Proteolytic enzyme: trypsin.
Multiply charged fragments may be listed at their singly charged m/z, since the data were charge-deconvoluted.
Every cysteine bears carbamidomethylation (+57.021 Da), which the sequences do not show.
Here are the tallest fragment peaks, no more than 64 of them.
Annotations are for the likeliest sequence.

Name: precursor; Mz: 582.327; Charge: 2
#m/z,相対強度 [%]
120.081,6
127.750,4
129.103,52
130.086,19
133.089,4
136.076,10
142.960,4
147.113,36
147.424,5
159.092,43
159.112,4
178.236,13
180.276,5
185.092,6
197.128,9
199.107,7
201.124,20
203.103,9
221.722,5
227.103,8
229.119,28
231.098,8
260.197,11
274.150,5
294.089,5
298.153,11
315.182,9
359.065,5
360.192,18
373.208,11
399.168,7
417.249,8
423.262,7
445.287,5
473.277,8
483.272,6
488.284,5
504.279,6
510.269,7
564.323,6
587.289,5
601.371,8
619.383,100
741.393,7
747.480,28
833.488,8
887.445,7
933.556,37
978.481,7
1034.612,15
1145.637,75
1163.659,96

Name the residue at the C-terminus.
It is lysine (K).

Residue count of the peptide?
The peptide has 9 residues.

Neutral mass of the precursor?
It is 1162.639 Da, since (m/z − 1.00728) × 2 gives that value.

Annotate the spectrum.
y5 at 619.38, y1-H2O at 129.10, Imm-W at 159.09, y7 at 933.56, y1 at 147.11, y6 at 747.48, y1-NH3 at 130.09, internal-PVY at 360.19, y8 at 1034.61, y2 at 260.20, Imm-Y at 136.08, internal-WK at 315.18, internal-PV at 197.13, a2 at 203.10, internal-PVYL at 473.28, b2 at 231.10, b3-H2O at 399.17, b6 at 741.39, y3 at 423.26

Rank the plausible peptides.
  ETWKPVYLK 0.99

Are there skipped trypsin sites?
Missed sites: 0.

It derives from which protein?
Dynamin-like GTPase OPA1, mitochondrial (LOC118276643, A0A9R0E016, Spodoptera frugiperda), residues 827 to 835; number of other genes with the same peptide: 2.